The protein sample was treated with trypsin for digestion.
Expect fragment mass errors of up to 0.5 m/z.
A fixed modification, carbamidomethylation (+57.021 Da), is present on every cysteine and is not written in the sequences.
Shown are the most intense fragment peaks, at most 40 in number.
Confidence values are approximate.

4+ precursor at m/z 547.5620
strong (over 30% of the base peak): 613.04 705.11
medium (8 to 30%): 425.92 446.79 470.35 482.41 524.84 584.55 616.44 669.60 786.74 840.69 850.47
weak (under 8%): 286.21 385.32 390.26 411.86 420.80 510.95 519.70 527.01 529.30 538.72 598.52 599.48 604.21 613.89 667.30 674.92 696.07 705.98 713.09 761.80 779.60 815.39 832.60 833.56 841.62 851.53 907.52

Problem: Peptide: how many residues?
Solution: The peptide is 21 residues long.

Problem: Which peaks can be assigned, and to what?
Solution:
| m/z | ion |
|---|---|
| 840.69 | y8 |
| 420.80 | y8 2+ |
| 527.01 | y10 2+ +IV |
| 584.55 | y11 2+ +D |
| 613.04 | y12 2+ +G |
| 446.79 | y13 3+ +I |
| 705.11 | y14 2+ +A |
| 786.74 | y15 2+ +Y |
| 524.84 | y15 3+ |
| 667.30 | y19 3+ |
| 616.44 | b6 |
| 779.60 | b7 +Y |
| 850.47 | b8 +A |
| 425.92 | b8 2+ |
| 482.41 | b9 2+ +I |
| 510.95 | b10 2+ +G |
| 598.52 | b6-H2O |
| 832.60 | b8-H2O |
| 470.35 | y9 2+ or y14 3+ |
| 669.60 | y13 2+ or y6-NH3 |
| 841.62 | y8 isotope |
| 851.53 | b8 isotope |

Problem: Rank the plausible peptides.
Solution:
1. TSISNIYAIGDIVPGLPLAHK(+8) (confidence 99%)

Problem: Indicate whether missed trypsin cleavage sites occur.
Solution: No missed cleavages.

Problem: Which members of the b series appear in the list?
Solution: b6, b7, b8, b9 and b10.

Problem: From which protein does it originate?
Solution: Dihydrolipoyl dehydrogenase (pdhD, P0A0E8), residues 304 to 324; it is shared, with other genes numbering 3.